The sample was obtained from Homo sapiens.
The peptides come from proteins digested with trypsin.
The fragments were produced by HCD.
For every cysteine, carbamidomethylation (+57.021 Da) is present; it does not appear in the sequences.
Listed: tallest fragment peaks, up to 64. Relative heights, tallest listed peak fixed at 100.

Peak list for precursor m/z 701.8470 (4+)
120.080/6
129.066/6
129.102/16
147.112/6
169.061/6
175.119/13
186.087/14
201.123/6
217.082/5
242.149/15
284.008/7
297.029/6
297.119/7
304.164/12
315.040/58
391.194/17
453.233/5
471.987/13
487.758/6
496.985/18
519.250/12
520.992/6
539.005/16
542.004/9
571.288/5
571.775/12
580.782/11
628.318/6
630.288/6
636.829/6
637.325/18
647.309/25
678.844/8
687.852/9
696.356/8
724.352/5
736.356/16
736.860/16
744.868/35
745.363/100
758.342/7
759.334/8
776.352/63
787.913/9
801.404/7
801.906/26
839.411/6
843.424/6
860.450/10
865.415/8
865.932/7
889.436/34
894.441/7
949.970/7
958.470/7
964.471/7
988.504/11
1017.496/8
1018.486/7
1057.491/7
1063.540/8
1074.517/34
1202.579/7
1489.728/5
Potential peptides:
#1 KEITSHFQ(deam)STLTDIQGQIEQQSER (very high, 99%)
Elemental formula: C118H190N34O45
Precursor mass error: -1.3 ppm
Matched intensity: 63%
Bond coverage: 14 of 23
Measured neutral mass: 2803.359 Da
Labelled peaks:
120.080/6 (imm F)
129.066/6 (?)
129.102/16 (?)
147.112/6 (?)
169.061/6 (?)
175.119/13 (y1)
186.087/14 (int QG)
201.123/6 (?)
217.082/5 (int Q(deam)S)
242.149/15 (int IQ)
284.008/7 (?)
297.029/6 (?)
297.119/7 (?)
304.164/12 (y2)
315.040/58 (?)
391.194/17 (y3)
453.233/5 (?)
471.987/13 (?)
487.758/6 (?)
496.985/18 (?)
519.250/12 (y4)
520.992/6 (?)
539.005/16 (?)
542.004/9 (?)
571.288/5 (?)
571.775/12 (b10-H2O++)
580.782/11 (b10++)
628.318/6 (b11-H2O++)
630.288/6 (y5-NH3)
636.829/6 (?)
637.325/18 (b11++)
647.309/25 (y5)
678.844/8 (b12-H2O++)
687.852/9 (b12++)
696.356/8 (?)
724.352/5 (?)
736.356/16 (b13-H2O++)
736.860/16 (b13-H2O++ iso1)
744.868/35 (?)
745.363/100 (b13++)
758.342/7 (y6-H2O)
759.334/8 (y6-NH3)
776.352/63 (y6)
787.913/9 (?)
801.404/7 (?)
801.906/26 (b14++)
839.411/6 (?)
843.424/6 (?)
860.450/10 (?)
865.415/8 (?)
865.932/7 (b15++)
889.436/34 (y7)
894.441/7 (b16++)
949.970/7 (b17-NH3++)
958.470/7 (b17++)
964.471/7 (?)
988.504/11 (?)
1017.496/8 (y8)
1018.486/7 (?)
1057.491/7 (y9-NH3)
1063.540/8 (?)
1074.517/34 (y9)
1202.579/7 (y10)
1489.728/5 (b13)